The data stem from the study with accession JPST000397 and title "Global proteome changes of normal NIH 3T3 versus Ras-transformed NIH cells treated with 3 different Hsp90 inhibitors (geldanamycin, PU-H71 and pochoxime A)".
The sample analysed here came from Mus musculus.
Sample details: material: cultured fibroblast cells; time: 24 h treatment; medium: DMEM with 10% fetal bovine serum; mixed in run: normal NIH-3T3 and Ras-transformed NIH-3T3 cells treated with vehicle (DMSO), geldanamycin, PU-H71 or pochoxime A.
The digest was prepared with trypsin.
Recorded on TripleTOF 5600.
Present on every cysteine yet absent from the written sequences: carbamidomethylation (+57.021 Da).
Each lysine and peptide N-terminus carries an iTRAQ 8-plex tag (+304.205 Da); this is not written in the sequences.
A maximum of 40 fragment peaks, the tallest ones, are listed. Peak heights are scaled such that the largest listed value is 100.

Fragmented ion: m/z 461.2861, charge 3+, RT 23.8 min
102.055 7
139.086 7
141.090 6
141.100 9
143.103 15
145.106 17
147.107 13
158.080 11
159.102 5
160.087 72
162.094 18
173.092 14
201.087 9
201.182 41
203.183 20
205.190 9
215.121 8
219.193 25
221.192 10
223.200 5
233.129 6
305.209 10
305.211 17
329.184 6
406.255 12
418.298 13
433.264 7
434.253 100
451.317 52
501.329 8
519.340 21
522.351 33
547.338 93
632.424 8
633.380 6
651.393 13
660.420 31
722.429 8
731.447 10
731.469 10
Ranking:
  ELIAEAK | 65%
  ELLAEAK | 35%
The I/L forms fit the peaks equally well.
Fragment annotation, assuming the first: b1 = 434.253 | b2 = 547.338 | y1 = 451.317 | y2 = 522.351 | b3 = 660.420 | a2 = 519.340 | intact tag = 305.211 | int AE-CO = 173.092 | y3 = 651.393 | a1 = 406.255 | b4 = 731.447 | int AE = 201.087 | a3 = 632.424 | y4 = 722.429 | imm E = 102.055 | y3-H2O = 633.380